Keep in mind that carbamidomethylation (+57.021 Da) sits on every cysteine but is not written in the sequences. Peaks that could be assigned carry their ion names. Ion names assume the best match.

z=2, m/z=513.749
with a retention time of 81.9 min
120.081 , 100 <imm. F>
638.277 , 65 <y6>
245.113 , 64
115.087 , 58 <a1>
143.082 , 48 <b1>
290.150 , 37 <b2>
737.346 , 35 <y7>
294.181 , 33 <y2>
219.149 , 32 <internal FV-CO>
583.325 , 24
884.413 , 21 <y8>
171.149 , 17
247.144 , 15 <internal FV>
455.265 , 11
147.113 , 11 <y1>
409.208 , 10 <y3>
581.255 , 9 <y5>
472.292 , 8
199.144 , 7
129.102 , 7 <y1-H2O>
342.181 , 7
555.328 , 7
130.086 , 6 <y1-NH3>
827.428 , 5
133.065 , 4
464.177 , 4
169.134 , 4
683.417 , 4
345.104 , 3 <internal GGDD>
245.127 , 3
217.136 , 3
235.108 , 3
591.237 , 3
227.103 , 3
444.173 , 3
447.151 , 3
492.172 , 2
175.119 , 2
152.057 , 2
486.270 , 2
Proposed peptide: [Carbamyl]-VFVGGDDFK
Est. probability: 99%
Modified residues: carbamylation on the N-terminus
Elemental formula: C47H67N11O15
Explained intensity: 71%
Backbone bonds with an ion: 7 of 8
Source protein: Inositol-3-phosphate synthase 1 (ISYNA1, Q9NPH2)
Residues: 297-305
Measured neutral mass: 1025.483 Da
Order taken from the database: G5-D6

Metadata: Material from Homo sapiens was analysed. Tissue lysis, tryptic digestion, phosphopeptide enrichment, LC-MS/MS on a Q Exactive. Recorded for this sample: method: Q Exactive. Digest: trypsin. Tandem mass spectra were obtained by HCD.